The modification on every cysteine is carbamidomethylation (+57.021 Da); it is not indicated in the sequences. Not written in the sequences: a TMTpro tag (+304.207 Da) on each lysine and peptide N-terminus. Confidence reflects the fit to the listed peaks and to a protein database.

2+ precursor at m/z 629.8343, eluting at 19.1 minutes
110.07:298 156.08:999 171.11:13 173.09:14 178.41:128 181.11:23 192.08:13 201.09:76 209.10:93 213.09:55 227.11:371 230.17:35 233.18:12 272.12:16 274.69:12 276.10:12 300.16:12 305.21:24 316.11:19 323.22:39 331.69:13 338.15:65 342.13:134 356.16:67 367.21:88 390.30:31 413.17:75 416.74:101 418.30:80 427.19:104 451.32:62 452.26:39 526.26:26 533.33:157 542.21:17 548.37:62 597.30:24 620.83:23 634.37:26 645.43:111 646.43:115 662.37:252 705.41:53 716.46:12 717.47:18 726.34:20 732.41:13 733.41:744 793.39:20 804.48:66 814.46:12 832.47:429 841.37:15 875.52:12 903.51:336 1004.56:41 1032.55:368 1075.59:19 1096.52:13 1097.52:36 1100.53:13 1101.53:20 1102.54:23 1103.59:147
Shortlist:
1) LDEAVAEAH	99%
Modifications: only the fixed ones
Elemental formula: C48[13C]7H88N12[15N]2O19
Calculated mass: 1257.6526 Da
Share of listed intensity explained: 79%
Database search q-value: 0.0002
Taxon: Homo sapiens
Identified fragments:
| m/z | ion |
|---|---|
| 156.08 | y1+ |
| 227.11 | y2+ |
| 356.16 | y3+ |
| 427.19 | y4+ |
| 526.26 | y5+ |
| 597.30 | y6+ |
| 726.34 | y7+ |
| 841.37 | y8+ |
| 418.30 | b1+ |
| 533.33 | b2+ |
| 662.37 | b3+ |
| 733.41 | b4+ |
| 832.47 | b5+ |
| 903.51 | b6+ |
| 1032.55 | b7+ |
| 1103.59 | b8+ |
| 209.10 | y2-H2O+ |
| 338.15 | y3-H2O+ |
| 814.46 | b5-H2O+ |
| 390.30 | a1+ |
| 634.37 | a3+ |
| 705.41 | a4+ |
| 804.48 | a5+ |
| 875.52 | a6+ |
| 1004.56 | a7+ |
| 1075.59 | a8+ |
| 620.83 | p-H2O++ |
| 171.11 | internal AV |
| 173.09 | internal EA-CO |
| 201.09 | internal EA |
| 272.12 | internal AEA |
| 300.16 | internal EAV |
| 316.11 | internal DEA |
| 110.07 | Imm-H |
| 305.21 | tag ion |

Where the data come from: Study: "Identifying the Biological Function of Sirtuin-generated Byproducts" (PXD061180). Sample from Homo sapiens. Sample details: strain: HCT116; material: cell lysate; extract: soluble fraction after 48-58 °C heat gradient; multiplexed treatments: water control, O-acetyl-ADP-ribose, ADP-ribose, nicotinamide, NAD, AMP (1 mM each). The proteins underwent trypsin digestion. Fragmentation was carried out by HCD, with Orbitrap Fusion Lumos as the instrument.